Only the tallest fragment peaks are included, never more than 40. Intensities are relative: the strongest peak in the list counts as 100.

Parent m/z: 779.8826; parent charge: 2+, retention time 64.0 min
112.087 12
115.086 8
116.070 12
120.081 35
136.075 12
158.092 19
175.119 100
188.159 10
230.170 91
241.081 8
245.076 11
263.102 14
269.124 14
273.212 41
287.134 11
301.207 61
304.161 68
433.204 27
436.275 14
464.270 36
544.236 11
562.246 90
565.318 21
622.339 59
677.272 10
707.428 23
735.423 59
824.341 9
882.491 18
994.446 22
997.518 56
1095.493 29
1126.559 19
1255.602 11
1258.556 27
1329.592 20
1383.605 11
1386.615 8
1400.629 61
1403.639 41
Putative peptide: [+229.1629]-AYTGLFDEEER, very high
Elemental formula: C66[13C]4H104N15[15N]O24
Mass error: -0.5 ppm
Bonds covered: 10 of 10
From protein: Protein hu-li tai shao (hts, Q02645)
Residues: 246-256
Peptide ends: one end was not made by the enzyme
Residues the ladder does not order: none
Peak annotations:
m/z 112.087: imm. R-NH3
m/z 120.081: imm. F
m/z 136.075: imm. Y
m/z 158.092: y1-NH3
m/z 175.119: y1
m/z 230.170: cleaved tag
m/z 245.076: int(DE)
m/z 263.102: int(FD)
m/z 273.212: a1
m/z 287.134: y2-NH3
m/z 301.207: b1
m/z 304.161: y2
m/z 433.204: y3
m/z 436.275: a2
m/z 464.270: b2
m/z 544.236: y4-H2O
m/z 562.246: y4
m/z 565.318: b3
m/z 622.339: b4
m/z 677.272: y5
m/z 707.428: a5
m/z 735.423: b5
m/z 824.341: y6
m/z 882.491: b6
m/z 994.446: y8
m/z 997.518: b7
m/z 1095.493: y9
m/z 1126.559: b8
m/z 1255.602: b9
m/z 1258.556: y10

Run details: organism=Drosophila melanogaster. Experimental condition: material: embryos; time: 18-24 h after egg laying; extract: anti-HA immunoprecipitation; mixed conditions: BRWD3-HA IP and Oregon-R control IP, 3 replicates each. Protease: trypsin. Acquisition details: instrument Orbitrap Fusion, fragmentation HCD.